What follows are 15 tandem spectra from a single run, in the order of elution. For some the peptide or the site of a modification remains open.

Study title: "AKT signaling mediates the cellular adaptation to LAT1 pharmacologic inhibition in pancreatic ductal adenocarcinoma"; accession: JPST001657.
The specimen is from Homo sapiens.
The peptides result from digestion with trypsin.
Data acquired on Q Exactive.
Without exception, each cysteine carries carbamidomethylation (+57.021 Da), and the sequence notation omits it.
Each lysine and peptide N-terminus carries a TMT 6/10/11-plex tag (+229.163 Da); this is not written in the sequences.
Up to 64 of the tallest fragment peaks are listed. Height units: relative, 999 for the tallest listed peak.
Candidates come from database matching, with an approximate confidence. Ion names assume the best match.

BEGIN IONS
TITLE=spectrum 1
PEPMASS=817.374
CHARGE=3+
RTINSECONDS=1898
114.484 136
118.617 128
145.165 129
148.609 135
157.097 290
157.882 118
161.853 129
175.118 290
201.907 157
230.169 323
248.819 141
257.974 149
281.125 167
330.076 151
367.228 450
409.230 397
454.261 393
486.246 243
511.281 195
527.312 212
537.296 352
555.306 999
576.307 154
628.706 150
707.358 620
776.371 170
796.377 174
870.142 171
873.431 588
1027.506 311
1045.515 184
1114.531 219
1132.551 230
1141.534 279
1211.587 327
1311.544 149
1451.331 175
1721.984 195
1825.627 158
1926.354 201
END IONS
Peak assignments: 175.118 is y1, 230.169 is cleaved tag, 367.228 is b1, 409.230 is y3, 454.261 is b2, 527.312 is a3, 537.296 is b3-H2O, 555.306 is b3, 707.358 is y6, 776.371 is y7-H3PO4, 873.431 is y8-H3PO4, 1027.506 is b8, 1114.531 is y11-H3PO4, 1141.534 is b9, 1211.587 is y12-H3PO4
Assignment: HSTPSNSSNPSGPPS[+79.9663]PNSPHR 85%; alternatively HSTPSNSSNPS[+79.9663]GPPSPNSPHR 10%
Modifications: phosphorylation on S15
Theoretical neutral mass: 2449.0975 Da
Measured neutral mass: 2449.100 Da

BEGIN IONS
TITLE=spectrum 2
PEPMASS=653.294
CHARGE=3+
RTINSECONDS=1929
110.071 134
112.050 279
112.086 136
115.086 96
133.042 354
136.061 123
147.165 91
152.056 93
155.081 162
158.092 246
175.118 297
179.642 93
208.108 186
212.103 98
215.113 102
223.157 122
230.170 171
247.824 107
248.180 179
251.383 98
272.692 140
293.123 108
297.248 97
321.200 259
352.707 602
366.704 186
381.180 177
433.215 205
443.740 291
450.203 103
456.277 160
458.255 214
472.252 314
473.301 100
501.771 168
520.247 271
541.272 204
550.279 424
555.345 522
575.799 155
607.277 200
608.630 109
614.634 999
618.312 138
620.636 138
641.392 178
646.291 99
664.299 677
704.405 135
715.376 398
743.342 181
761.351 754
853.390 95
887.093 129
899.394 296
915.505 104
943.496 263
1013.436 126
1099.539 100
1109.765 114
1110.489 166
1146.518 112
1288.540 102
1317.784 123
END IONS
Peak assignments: 112.086 is immonium R-NH3, 133.042 is immonium C(cam), 155.081 is int PG, 158.092 is y1-NH3, 175.118 is y1, 208.108 is y5-H2O^2, 212.103 is int PGG, 215.113 is y2-NH3, 230.170 is cleaved tag, 366.704 is b4^2, 381.180 is y9^2, 433.215 is y5, 443.740 is b6^2, 456.277 is b2-NH3, 472.252 is b7^2, 473.301 is b2, 520.247 is y6, 550.279 is b9-H3PO4^2, 555.345 is b3-NH3, 607.277 is y7, 620.636 is parent-H3PO4^3, 646.291 is y8-H2O, 664.299 is y8, 715.376 is b4-NH3, 743.342 is y9-H2O, 761.351 is y9, 915.505 is a7, 943.496 is b7, 1288.540 is y15-H3PO4
Assignment: RSVCPGGSS[+79.9663]PGSSSGGGR 90%; alternatively RSVCPGGS[+79.9663]SPGSSSGGGR 5%
Modifications: phosphorylation on S9
Theoretical neutral mass: 1956.8676 Da
Measured neutral mass: 1956.860 Da

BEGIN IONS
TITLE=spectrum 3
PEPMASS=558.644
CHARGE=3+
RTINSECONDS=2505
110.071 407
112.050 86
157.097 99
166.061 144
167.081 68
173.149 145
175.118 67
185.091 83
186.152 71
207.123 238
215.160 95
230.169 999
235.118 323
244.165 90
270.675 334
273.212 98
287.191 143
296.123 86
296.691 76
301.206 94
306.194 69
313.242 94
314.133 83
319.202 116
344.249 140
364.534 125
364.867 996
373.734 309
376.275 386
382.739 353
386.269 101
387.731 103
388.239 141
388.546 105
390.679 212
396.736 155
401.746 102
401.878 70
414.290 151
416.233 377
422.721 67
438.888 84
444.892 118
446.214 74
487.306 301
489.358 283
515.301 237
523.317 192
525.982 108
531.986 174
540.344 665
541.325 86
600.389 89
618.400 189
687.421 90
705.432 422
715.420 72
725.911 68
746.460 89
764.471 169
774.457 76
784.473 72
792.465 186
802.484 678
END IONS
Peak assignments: 110.071 is immonium H, 230.169 is cleaved tag, 270.675 is b3-H3PO4^2, 296.123 is int PSE-H2O, 314.133 is int PSE, 319.202 is b4-H3PO4^2, 376.275 is y1, 386.269 is b1, 387.731 is b5-H3PO4^2, 401.746 is y5^2, 489.358 is y2, 525.982 is parent-H3PO4^3, 540.344 is b3-H3PO4, 600.389 is y3-H2O, 618.400 is y3, 687.421 is y4-H2O, 705.432 is y4, 774.457 is b5-H3PO4, 784.473 is y5-H2O, 802.484 is y5
Assignment: RAT[+79.9663]PHPSELK 99%
Modifications: phosphorylation on T3
Theoretical neutral mass: 1672.9068 Da
Measured neutral mass: 1672.910 Da

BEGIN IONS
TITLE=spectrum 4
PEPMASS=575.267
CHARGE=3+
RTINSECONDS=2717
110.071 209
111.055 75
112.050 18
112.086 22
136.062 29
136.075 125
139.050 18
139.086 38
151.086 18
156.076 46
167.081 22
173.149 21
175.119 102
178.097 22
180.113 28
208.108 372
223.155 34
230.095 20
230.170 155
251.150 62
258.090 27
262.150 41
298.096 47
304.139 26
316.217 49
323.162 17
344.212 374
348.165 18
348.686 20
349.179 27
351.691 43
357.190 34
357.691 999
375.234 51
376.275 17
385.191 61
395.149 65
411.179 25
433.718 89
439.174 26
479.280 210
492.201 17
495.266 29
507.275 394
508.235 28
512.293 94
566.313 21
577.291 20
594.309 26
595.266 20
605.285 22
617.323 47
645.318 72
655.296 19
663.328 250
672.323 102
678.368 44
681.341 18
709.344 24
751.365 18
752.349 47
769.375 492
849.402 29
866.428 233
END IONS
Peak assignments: 110.071 is immonium H, 112.086 is immonium R-NH3, 136.075 is immonium Y, 175.119 is y1, 223.155 is int HL-CO, 230.095 is int PC-CO, 230.170 is cleaved tag, 251.150 is int HL, 258.090 is int PC, 262.150 is y2, 298.096 is int CH, 316.217 is a1, 344.212 is b1, 375.234 is y3, 385.191 is y6^2, 395.149 is int PCH, 411.179 is int CHL, 433.718 is y7^2, 479.280 is a2, 492.201 is int PPCH, 495.266 is y4-NH3, 507.275 is b2, 508.235 is int PCHL, 512.293 is y4, 566.313 is a3, 594.309 is b3, 595.266 is int PCHLS, 605.285 is int PPCHL, 655.296 is y5-NH3, 663.328 is b4-H3PO4, 672.323 is y5, 751.365 is y6-H2O, 752.349 is y6-NH3, 769.375 is y6, 849.402 is y7-NH3, 866.428 is y7
Assignment: NYSS[+79.9663]PPPCHLSR 98%
Modifications: phosphorylation on S4
Theoretical neutral mass: 1722.7752 Da
Measured neutral mass: 1722.779 Da

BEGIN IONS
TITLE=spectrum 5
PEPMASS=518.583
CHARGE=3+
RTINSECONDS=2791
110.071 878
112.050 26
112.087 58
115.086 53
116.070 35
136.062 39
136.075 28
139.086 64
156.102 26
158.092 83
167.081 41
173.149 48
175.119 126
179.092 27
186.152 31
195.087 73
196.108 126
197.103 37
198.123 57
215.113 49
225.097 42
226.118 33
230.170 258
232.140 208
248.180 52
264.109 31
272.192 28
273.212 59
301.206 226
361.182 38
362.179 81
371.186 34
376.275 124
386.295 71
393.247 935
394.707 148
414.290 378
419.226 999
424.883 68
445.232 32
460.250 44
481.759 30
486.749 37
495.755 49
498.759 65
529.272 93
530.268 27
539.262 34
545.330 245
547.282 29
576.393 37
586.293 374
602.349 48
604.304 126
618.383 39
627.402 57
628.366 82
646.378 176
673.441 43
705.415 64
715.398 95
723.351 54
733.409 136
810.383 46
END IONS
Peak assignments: 110.071 is immonium H, 112.087 is immonium R-NH3, 158.092 is y1-NH3, 175.119 is y1, 195.087 is int HG, 197.103 is int SH-CO, 215.113 is y2-NH3, 225.097 is int SH, 230.170 is cleaved tag, 232.140 is y2, 273.212 is a1, 301.206 is b1, 361.182 is y3, 362.179 is y7-H3PO4^2, 386.295 is a2, 414.290 is b2, 460.250 is y4, 498.759 is b8-H3PO4^2, 529.272 is y5-H3PO4, 545.330 is b3, 586.293 is y6-H3PO4, 618.383 is a4, 628.366 is b4-H2O, 646.378 is b4, 705.415 is a5, 715.398 is b5-H2O, 723.351 is y7-H3PO4, 733.409 is b5, 810.383 is y8-H3PO4
Assignment: ALMTSHGS[+79.9663]VEGR 98%
Modifications: phosphorylation on S8
Theoretical neutral mass: 1552.7272 Da
Measured neutral mass: 1552.727 Da

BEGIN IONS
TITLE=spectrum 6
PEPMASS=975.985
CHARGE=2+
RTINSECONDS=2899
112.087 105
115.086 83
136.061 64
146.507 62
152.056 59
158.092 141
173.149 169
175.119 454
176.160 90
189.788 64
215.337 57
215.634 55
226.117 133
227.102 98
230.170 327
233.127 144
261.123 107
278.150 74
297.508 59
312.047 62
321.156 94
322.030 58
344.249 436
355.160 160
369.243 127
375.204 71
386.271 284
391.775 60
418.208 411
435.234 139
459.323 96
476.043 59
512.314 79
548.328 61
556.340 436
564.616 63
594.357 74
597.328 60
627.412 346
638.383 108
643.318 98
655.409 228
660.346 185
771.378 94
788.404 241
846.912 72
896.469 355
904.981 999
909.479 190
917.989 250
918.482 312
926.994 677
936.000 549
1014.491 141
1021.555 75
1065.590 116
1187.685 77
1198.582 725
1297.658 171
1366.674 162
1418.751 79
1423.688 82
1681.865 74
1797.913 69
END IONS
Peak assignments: 112.087 is immonium R-NH3, 158.092 is y1-NH3, 175.119 is y1, 226.117 is int QP, 227.102 is int PE, 230.170 is cleaved tag, 233.127 is int PY-CO, 261.123 is int PY, 321.156 is y2-NH3, 355.160 is int PEQ, 386.271 is b1, 418.208 is y3-NH3, 435.234 is y3, 459.323 is a2, 556.340 is b3-H3PO4, 597.328 is b9-H3PO4^2, 643.318 is y5-NH3, 655.409 is b4-H3PO4, 660.346 is y5, 771.378 is y6-NH3, 788.404 is y6, 926.994 is parent-H3PO4^2, 1014.491 is y8, 1065.590 is b8-H3PO4, 1198.582 is y10, 1297.658 is y11, 1366.674 is y12-H3PO4, 1418.751 is b11-H3PO4
Assignment: RTS[+79.9663]VPSPEQPQPYR 98%
Modifications: phosphorylation on S3
Theoretical neutral mass: 1949.9563 Da
Measured neutral mass: 1949.955 Da

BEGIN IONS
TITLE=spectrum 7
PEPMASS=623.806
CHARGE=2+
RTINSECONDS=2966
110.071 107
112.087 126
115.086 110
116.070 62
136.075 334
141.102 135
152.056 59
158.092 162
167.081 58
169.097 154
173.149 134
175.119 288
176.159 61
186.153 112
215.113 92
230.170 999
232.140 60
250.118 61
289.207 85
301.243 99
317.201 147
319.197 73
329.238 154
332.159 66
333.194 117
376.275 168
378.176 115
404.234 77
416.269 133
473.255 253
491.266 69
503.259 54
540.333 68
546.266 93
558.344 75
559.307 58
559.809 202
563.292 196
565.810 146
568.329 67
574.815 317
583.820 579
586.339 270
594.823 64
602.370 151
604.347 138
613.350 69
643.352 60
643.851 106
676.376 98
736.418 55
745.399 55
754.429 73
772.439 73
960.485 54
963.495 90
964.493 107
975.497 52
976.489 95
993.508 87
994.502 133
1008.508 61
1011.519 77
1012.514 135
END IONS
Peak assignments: 112.087 is immonium R-NH3, 136.075 is immonium Y, 158.092 is y1-NH3, 175.119 is y1, 215.113 is y2-NH3, 230.170 is cleaved tag, 232.140 is y2, 289.207 is a1, 317.201 is b1, 332.159 is int PAY, 378.176 is y3-NH3, 404.234 is b2, 473.255 is b3-H3PO4, 546.266 is y5-NH3, 563.292 is y5, 574.815 is parent-H3PO4^2, 586.339 is b4-H3PO4, 676.376 is y6, 745.399 is y7-H3PO4, 754.429 is b6-H3PO4
Assignment: SSS[+79.9663]LPAYGR 99%
Modifications: phosphorylation on S3
Theoretical neutral mass: 1245.5958 Da
Measured neutral mass: 1245.597 Da

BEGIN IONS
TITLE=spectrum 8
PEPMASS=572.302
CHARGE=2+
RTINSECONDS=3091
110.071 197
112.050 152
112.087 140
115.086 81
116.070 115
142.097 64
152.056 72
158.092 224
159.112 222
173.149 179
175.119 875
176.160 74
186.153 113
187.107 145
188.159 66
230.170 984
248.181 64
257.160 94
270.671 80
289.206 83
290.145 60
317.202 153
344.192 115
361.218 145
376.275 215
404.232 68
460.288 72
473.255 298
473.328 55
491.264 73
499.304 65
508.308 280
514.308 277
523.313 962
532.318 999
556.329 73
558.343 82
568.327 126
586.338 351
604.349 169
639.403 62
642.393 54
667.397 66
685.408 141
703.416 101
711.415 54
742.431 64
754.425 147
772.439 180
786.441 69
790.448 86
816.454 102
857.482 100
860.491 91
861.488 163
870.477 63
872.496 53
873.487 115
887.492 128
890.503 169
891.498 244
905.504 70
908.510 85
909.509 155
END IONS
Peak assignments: 112.087 is immonium R-NH3, 158.092 is y1-NH3, 175.119 is y1, 230.170 is cleaved tag, 257.160 is y2-NH3, 289.206 is a1, 317.202 is b1, 344.192 is y3-NH3, 361.218 is y3, 404.232 is b2, 460.288 is y4, 473.255 is b3-H3PO4, 523.313 is parent-H3PO4^2, 586.338 is b4-H3PO4, 642.393 is y6-H3PO4, 685.408 is b5-H3PO4, 772.439 is b6-H3PO4
Assignment: SSS[+79.9663]LVSVR 95%
Modifications: phosphorylation on S3
Theoretical neutral mass: 1142.5899 Da
Measured neutral mass: 1142.589 Da

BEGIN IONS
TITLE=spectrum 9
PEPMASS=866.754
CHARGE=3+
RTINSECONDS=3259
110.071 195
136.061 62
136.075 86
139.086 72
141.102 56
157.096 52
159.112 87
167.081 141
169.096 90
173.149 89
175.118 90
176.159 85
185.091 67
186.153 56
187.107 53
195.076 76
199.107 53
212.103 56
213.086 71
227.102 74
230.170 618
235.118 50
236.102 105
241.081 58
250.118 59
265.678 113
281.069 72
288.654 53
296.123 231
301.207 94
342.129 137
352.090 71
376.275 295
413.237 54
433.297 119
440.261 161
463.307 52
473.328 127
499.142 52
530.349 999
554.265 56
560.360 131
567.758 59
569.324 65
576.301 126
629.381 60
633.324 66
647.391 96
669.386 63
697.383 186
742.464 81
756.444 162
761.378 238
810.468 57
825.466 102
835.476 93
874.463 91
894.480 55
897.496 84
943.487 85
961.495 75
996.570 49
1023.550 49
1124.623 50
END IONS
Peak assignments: 230.170 is cleaved tag, 265.678 is y3^2, 352.090 is int PSS[+79.9663], 376.275 is y1, 413.237 is y6-H3PO4^2, 433.297 is y2, 530.349 is y3, 554.265 is y8^2, 569.324 is b4-CH4SO, 576.301 is b3, 633.324 is b4, 697.383 is b5-CH4SO, 756.444 is y5, 761.378 is b5, 810.468 is b6-CH4SO, 825.466 is y6-H3PO4, 874.463 is b6, 897.496 is b7-CH4SO, 943.487 is b7-H2O, 961.495 is b7, 996.570 is b8-CH4SO, 1124.623 is b9-CH4SO
Assignment: M[+15.9949]QAGQISVQSSEPSS[+79.9663]PEPGK 95%
Modifications: oxidation on M1 and phosphorylation on S15
Theoretical neutral mass: 2597.2450 Da
Measured neutral mass: 2597.240 Da

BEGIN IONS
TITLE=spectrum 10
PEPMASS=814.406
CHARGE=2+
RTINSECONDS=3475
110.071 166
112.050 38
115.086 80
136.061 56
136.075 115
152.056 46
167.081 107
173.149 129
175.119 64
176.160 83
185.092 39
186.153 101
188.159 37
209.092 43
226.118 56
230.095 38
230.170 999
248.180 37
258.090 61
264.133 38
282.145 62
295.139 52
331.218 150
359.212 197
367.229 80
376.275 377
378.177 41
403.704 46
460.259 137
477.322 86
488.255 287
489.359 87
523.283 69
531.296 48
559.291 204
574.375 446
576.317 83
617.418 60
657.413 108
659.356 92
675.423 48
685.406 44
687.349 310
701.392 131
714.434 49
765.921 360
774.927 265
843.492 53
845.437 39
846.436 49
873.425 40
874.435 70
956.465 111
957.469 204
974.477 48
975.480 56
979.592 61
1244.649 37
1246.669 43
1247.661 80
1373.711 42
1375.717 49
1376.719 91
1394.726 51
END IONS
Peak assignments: 230.170 is cleaved tag, 331.218 is a1, 359.212 is b1, 376.275 is y1, 460.259 is a2, 477.322 is y2, 488.255 is b2, 531.296 is a3, 559.291 is b3, 574.375 is y3, 657.413 is y4-H3PO4, 659.356 is a4, 687.349 is b4, 843.492 is y5-H3PO4, 845.437 is a5, 873.425 is b5, 956.465 is b6-H3PO4
Assignment: EEAQWT[+79.9663]PTK 90%
Modifications: phosphorylation on T6
Theoretical neutral mass: 1626.8060 Da
Measured neutral mass: 1626.797 Da

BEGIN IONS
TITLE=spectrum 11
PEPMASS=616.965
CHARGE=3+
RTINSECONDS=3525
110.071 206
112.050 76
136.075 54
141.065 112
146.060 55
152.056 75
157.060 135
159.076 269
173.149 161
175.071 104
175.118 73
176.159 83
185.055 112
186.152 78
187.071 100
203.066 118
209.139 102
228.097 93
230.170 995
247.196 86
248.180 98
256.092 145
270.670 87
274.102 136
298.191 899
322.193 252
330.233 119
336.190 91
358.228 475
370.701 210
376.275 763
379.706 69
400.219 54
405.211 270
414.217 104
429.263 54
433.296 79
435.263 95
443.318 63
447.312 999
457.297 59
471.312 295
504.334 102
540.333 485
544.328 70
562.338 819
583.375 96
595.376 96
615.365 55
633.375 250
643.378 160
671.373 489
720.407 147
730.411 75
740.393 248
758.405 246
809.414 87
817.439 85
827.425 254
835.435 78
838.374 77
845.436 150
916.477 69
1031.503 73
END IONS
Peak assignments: 141.065 is int SA-H2O, 157.060 is int SS-H2O, 159.076 is int SA, 175.071 is int SS, 185.055 is int DS-H2O, 187.071 is int AD, 203.066 is int DS, 230.170 is cleaved tag, 256.092 is int SAD-H2O, 274.102 is int SAD, 330.233 is a1, 358.228 is b1, 376.275 is y1, 443.318 is a2, 447.312 is y2, 471.312 is b2, 540.333 is b3-H3PO4, 544.328 is y3-H2O, 562.338 is y3, 615.365 is y4-H2O, 633.375 is y4, 671.373 is b4-H3PO4, 720.407 is y5, 758.405 is b5-H3PO4, 835.435 is y6, 838.374 is b5-H2O, 845.436 is b6-H3PO4, 916.477 is b7-H3PO4, 1031.503 is b8-H3PO4
Assignment: QLS[+79.9663]MSSADSADAK 99%
Modifications: phosphorylation on S3
Theoretical neutral mass: 1847.8742 Da
Measured neutral mass: 1847.873 Da

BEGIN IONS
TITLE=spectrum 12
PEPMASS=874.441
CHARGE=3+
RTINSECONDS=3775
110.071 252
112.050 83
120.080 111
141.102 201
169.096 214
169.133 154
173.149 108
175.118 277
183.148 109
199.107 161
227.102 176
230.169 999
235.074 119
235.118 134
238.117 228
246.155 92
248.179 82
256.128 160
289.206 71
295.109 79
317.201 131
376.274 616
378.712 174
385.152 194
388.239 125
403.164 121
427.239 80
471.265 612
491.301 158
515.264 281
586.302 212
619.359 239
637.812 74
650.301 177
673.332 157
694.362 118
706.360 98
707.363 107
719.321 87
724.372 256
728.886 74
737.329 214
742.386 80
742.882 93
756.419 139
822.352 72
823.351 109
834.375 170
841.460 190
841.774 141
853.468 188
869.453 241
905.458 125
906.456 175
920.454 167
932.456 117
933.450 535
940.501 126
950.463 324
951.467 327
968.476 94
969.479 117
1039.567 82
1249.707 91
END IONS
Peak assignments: 110.071 is immonium H, 120.080 is immonium F, 230.169 is cleaved tag, 246.155 is y2^2, 289.206 is a1, 317.201 is b1, 376.274 is y1, 378.712 is y4^2, 427.239 is y5^2, 491.301 is y2, 515.264 is b3-H3PO4, 619.359 is y3, 637.812 is b9-H3PO4^2, 742.882 is b11-H3PO4^2, 756.419 is y4, 841.774 is parent-H3PO4^3, 853.468 is y5, 933.450 is b14^2, 940.501 is y6, 1039.567 is y7, 1249.707 is y9
Assignment: SES[+79.9663]PFRETEPLVSPHQDK 95%
Modifications: phosphorylation on S3
Theoretical neutral mass: 2620.2940 Da
Measured neutral mass: 2620.301 Da

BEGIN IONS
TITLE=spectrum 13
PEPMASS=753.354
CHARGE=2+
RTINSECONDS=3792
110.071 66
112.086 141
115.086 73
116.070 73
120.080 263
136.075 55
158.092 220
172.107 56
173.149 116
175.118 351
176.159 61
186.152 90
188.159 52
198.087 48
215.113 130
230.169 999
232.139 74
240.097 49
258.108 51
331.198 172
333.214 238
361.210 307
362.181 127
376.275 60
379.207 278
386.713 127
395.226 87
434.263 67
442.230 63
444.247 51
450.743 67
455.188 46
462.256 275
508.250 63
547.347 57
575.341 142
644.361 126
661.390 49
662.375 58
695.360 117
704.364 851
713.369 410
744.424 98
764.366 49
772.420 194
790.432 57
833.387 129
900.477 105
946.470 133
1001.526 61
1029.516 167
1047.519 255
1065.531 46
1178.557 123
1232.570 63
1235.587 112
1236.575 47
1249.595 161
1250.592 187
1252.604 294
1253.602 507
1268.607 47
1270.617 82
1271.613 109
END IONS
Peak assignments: 112.086 is immonium R-NH3, 120.080 is immonium F, 158.092 is y1-NH3, 175.118 is y1, 215.113 is y2-NH3, 230.169 is cleaved tag, 232.139 is y2, 240.097 is int QE-H2O, 258.108 is int QE, 333.214 is a1, 361.210 is b1, 362.181 is y3-NH3, 379.207 is y3, 434.263 is a2, 444.247 is b2-H2O, 462.256 is b2, 508.250 is y4, 547.347 is a3, 575.341 is b3, 644.361 is b4-H3PO4, 704.364 is parent-H3PO4^2, 764.366 is y6, 772.420 is b5-H3PO4, 833.387 is y7-H3PO4, 900.477 is b6-H3PO4, 946.470 is y8-H3PO4, 1029.516 is b7-H3PO4, 1047.519 is y9-H3PO4
Assignment: MTIS[+79.9663]QQEFGR 99%
Modifications: phosphorylation on S4
Theoretical neutral mass: 1504.6948 Da
Measured neutral mass: 1504.693 Da

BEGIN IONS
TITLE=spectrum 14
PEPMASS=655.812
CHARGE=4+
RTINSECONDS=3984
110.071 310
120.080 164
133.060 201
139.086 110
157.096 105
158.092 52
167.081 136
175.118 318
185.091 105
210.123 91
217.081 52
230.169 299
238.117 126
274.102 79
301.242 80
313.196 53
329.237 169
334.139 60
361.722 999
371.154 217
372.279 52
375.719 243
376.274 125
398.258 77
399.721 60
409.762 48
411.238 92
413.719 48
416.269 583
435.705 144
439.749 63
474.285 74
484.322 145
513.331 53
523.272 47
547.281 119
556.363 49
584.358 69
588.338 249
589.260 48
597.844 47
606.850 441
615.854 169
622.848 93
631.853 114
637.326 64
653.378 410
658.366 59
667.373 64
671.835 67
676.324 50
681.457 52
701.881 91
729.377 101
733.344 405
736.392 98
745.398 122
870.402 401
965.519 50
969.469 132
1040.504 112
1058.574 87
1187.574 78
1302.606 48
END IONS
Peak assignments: 110.071 is immonium H, 120.080 is immonium F, 157.096 is int SP-CO, 158.092 is y1-NH3, 167.081 is int SP-H2O, 175.118 is y1, 185.091 is int SP, 217.081 is int ES, 230.169 is cleaved tag, 274.102 is int SAD, 301.242 is a1, 329.237 is b1, 334.139 is int ADF, 371.154 is int PSAD, 398.258 is b2-H2O, 416.269 is b2, 435.705 is y8^2, 547.281 is y5, 556.363 is a4, 584.358 is b4, 589.260 is int PSADFA, 653.378 is b5-H3PO4, 676.324 is y6, 733.344 is y7, 870.402 is y8, 965.519 is b9-H3PO4, 969.469 is y9, 1040.504 is y10, 1187.574 is y11, 1302.606 is y12
Assignment: VSPAS[+79.9663]PAGSPSADFAVHGESLGDR 99%
Modifications: phosphorylation on S5
Theoretical neutral mass: 2619.2169 Da
Measured neutral mass: 2619.219 Da

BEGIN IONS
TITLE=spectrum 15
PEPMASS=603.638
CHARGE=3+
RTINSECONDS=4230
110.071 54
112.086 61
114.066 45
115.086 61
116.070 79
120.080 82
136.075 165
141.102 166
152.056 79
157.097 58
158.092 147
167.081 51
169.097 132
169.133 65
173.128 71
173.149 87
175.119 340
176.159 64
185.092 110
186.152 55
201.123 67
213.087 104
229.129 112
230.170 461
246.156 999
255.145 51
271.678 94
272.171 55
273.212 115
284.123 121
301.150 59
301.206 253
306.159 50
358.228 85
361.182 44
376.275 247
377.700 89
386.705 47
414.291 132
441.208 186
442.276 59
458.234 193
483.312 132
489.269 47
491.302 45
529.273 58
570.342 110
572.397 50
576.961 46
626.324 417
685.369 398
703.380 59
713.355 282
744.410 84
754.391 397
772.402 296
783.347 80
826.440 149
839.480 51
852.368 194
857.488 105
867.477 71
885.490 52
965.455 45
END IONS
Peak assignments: 112.086 is immonium R-NH3, 141.102 is int PA-CO, 157.097 is int SP-CO, 158.092 is y1-NH3, 167.081 is int SP-H2O, 169.097 is int PA, 173.128 is int SI-CO, 175.119 is y1, 185.092 is int SP, 201.123 is int SI, 213.087 is int PD, 229.129 is y2-NH3, 230.170 is cleaved tag, 246.156 is y2, 273.212 is a1, 284.123 is int APD, 301.206 is b1, 361.182 is y3, 414.291 is b2, 441.208 is y4-NH3, 458.234 is y4, 483.312 is b3-H3PO4, 529.273 is y5, 570.342 is b4-H3PO4, 626.324 is y6, 685.369 is b5-H3PO4, 713.355 is y7, 772.402 is b6-H3PO4, 783.347 is b5, 826.440 is y8, 852.368 is b6-H2O, 885.490 is b7-H3PO4, 965.455 is b7-H2O
Assignment: ALS[+79.9663]SDSILSPAPDAR 80%; alternatively ALSS[+79.9663]DSILSPAPDAR 20%
Measured neutral mass: 1807.892 Da